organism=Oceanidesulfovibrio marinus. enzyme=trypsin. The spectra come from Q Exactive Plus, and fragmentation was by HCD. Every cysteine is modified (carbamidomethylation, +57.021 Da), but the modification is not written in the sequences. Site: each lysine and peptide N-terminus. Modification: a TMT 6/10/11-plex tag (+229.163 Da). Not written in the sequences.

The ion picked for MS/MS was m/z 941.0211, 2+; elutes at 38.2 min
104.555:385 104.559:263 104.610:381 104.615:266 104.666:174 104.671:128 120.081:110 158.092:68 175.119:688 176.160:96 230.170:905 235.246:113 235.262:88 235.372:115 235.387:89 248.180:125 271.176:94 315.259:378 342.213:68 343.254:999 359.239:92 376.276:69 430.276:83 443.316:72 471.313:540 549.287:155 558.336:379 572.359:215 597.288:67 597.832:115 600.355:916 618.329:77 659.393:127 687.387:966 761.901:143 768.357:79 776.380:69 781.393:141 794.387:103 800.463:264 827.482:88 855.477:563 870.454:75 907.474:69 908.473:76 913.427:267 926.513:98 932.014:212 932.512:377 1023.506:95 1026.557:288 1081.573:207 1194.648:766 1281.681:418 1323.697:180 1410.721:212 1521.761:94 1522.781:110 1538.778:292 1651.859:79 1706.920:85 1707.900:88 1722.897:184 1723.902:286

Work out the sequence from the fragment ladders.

Since the precursor at m/z 941.0211 has charge 2+, its neutral mass is 1880.028 Da.

Reading the y ions from the C-terminus, with water plus a proton (19.018) as the start:
y1 175.119: +156.101 = R
y3 359.239: +184.120 = perhaps A + L/I (order unknown)
y4 430.276: +71.037 = A
y5 558.336: +128.060 = Q
y7 800.463: +242.127 = perhaps E + L/I (order unknown)
y9 1026.557: +226.094 = perhaps E + P (order unknown)
y(n) 1281.681: +255.124 = an unread stretch
y(n) 1410.721: +129.040 = E
y(n) 1538.778: +128.057 = Q
Remainder from the last y ion to MH+: 342.26 = L/I with the terminal +229.16

The b ions, taken from the N-terminus, build up from a proton (1.007):
b1 343.254: +342.247 = L/I with the terminal +229.16
b2 471.313: +128.059 = Q
b3 600.355: +129.042 = E
b4 687.387: +87.032 = S
b6 855.477: +168.090 = perhaps A + P (order unknown)
b8 1081.573: +226.096 = perhaps E + P (order unknown)
b9 1194.648: +113.075 = L/I
b10 1323.697: +129.049 = E
b12 1522.781: +199.084 = perhaps A + Q (order unknown)
b14 1706.920: +184.139 = perhaps A + L/I (order unknown)
What is left from the last b ion to MH+ less water: 156.10 = R

That gives LQES[gap 168.090][gap 226.096]LEQA[gap 184.139]R; these steps do not settle the rest. Read L as L or I.

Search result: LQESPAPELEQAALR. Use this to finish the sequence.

Gap 168.090 -> PA (168.090)
Gap 226.096 -> PE (226.095)
Gap 184.139 -> AL (184.121)
Calculated mass 1880.021 Da; observed 1880.028 Da.

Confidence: 99%
Fragment assignments:
ion	m/z
y1-NH3	158.092
y1	175.119
tag ion	230.170
y2-NH3	271.176
a1	315.259
y3-NH3	342.213
b1	343.254
y3	359.239
y4	430.276
a2	443.316
b2	471.313
y5	558.336
a3	572.359
internal PELEQ	597.288
y11++	597.832
b3	600.355
a4	659.393
b4	687.387
y7	800.463
a6	827.482
b6	855.477
precursor-H2O++	932.014
precursor-NH3++	932.512
y9	1026.557
b8	1081.573
b9	1194.648
y12	1281.681
b10	1323.697
y13	1410.721
y14-NH3	1521.761
b12	1522.781
y14	1538.778
b14	1706.920